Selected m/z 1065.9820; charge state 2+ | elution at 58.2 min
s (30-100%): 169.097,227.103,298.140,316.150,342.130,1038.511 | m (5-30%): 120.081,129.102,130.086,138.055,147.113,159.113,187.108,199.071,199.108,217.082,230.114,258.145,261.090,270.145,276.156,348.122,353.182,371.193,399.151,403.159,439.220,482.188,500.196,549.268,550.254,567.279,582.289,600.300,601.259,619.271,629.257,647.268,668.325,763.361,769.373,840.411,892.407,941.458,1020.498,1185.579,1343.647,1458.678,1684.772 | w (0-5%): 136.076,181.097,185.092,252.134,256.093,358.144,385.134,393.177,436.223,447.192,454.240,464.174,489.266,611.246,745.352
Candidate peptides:
1. VSEMPEDGTFPTATTQYEK, 99%
Modified residues: none
Mass error: +1.5 ppm
Bond coverage: 15 of 18
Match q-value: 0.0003
Protein match: Pyruvate ferredoxin/flavodoxin oxidoreductase family protein (TDE_0665, Q73PY0)
Protein positions: 664-682
Measured neutral mass: 2129.949 Da
Order taken from the database: V1-S2, P5-E6, G8-T9
Labelled peaks: 147.113 -> y1 +K | 276.156 -> y2 +E | 439.220 -> y3 +Y | 567.279 -> y4 +Q | 668.325 -> y5 +T | 769.373 -> y6 +T | 840.411 -> y7 +A | 941.458 -> y8 +T | 1038.511 -> y9 +P | 1185.579 -> y10 +F | 1343.647 -> y12 +GT | 1458.678 -> y13 +D | 1684.772 -> y15 +PE | 187.108 -> b2 +VS | 316.150 -> b3 +E | 447.192 -> b4 +M | 129.102 -> y1-H2O | 130.086 -> y1-NH3 | 258.145 -> y2-H2O | 549.268 -> y4-H2O | 550.254 -> y4-NH3 | 1020.498 -> y9-H2O | 169.097 -> b2-H2O | 298.140 -> b3-H2O | 159.113 -> a2 | 181.097 -> PT-H2O internal | 199.071 -> SE-H2O internal | 199.108 -> PT internal | 217.082 -> SE internal | 227.103 -> PE internal | 230.114 -> TQ internal | 252.134 -> PTA-H2O internal | 261.090 -> EM internal | 270.145 -> PTA internal | 342.130 -> PED internal | 348.122 -> SEM internal | 358.144 -> EMP internal | 371.193 -> PTAT internal | 393.177 -> TQY internal | 399.151 -> PEDG internal | 500.196 -> PEDGT internal | 600.300 -> PTATTQ internal | 647.268 -> PEDGTF internal | 120.081 -> immonium F | 136.076 -> immonium Y

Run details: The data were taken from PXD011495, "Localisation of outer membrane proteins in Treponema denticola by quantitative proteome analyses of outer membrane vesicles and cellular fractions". This one is from Treponema denticola ATCC 35405. Protein cleavage by trypsin. Instrument: Q Exactive, HCD.